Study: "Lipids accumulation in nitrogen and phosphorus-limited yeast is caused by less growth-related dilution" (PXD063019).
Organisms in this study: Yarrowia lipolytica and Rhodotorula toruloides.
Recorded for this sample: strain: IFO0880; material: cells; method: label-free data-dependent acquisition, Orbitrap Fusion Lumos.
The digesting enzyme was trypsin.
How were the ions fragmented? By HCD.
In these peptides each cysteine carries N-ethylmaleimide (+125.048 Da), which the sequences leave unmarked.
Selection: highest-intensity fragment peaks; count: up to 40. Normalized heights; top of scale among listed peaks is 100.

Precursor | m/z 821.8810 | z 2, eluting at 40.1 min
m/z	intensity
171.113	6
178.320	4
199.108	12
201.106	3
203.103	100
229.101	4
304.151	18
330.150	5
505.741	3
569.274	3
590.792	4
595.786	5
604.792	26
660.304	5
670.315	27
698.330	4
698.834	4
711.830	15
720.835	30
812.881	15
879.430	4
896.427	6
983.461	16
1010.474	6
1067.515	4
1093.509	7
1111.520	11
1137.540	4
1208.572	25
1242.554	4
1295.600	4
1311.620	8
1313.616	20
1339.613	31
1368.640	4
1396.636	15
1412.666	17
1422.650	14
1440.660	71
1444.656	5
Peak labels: {"y2 +PS": 203.103, "y3 +T": 304.151, "y7": 660.304, "y13": 1313.616, "y14 +M": 1444.656, "b2 +TP": 199.108, "b3 +M": 330.150, "b8": 896.427, "b9 +S": 983.461, "b11 +PG": 1137.540, "b11(2+)": 569.274, "b12 +A": 1208.572, "b12(2+)": 604.792, "b13 +M": 1339.613, "b13(2+)": 670.315, "b14 +T": 1440.660, "b14(2+)": 720.835, "y11-H2O": 1111.520, "y13-H2O": 1295.600, "b12-H2O(2+)": 595.786, "b14-H2O": 1422.650, "b14-H2O(2+)": 711.830, "a2": 171.113, "a13": 1311.620, "a14": 1412.666, "precursor-H2O(2+)": 812.881, "PM-CO internal": 201.106, "PM internal": 229.101}
Plausible peptides:
1) TPMPSRPESPGAMTPS (prob. 0.99)
Modified residues: none; Chemical formula: C68H111N19O24S2; Calculated monoisotopic mass: 1641.7491 Da; Precursor error: -1.0 ppm; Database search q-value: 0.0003; Order not shown by the fragments: T1-P2, P4-E8, P10-G11, P15-S16